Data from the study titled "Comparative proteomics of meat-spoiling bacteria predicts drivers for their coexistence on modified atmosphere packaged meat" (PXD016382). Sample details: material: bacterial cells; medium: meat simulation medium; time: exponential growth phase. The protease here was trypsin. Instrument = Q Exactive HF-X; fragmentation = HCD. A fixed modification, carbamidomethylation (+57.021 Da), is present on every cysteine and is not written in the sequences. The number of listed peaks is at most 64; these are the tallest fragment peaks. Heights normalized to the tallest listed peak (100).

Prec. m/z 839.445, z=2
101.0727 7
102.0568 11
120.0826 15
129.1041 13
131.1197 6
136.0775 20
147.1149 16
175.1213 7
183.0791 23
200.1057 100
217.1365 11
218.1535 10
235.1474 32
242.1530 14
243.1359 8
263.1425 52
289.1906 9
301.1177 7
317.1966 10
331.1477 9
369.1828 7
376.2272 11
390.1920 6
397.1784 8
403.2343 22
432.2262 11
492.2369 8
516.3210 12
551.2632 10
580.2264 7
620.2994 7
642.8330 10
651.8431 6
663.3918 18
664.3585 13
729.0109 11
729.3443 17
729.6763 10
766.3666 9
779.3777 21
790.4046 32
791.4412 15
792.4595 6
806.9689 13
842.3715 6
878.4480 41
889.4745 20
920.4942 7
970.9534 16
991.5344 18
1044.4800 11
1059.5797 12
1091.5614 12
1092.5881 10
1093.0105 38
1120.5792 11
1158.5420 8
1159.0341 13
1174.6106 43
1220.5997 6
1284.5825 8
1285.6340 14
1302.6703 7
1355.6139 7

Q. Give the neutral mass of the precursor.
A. Evaluating 2 × (m/z − 1.00728) gives 1676.875 Da.

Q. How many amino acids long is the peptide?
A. The peptide is 15 residues long.

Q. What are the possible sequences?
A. {"VYLQN[Deamidated]GIVGLQDETK": 0.99}

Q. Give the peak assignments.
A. 101.0727 [imm. Q], 102.0568 [imm. E], 129.1041 [y1-H2O], 136.0775 [imm. Y], 147.1149 [y1], 235.1474 [a2], 263.1425 [b2], 301.1177 [internal QN[Deamidated]G], 376.2272 [b3], 492.2369 [y4], 620.2994 [y5], 642.8330 [y12-H2O(2+)], 651.8431 [y12(2+)], 790.4046 [y7], 889.4745 [y8], 1059.5797 [y10], 1174.6106 [y11], 1285.6340 [y12-NH3], 1302.6703 [y12]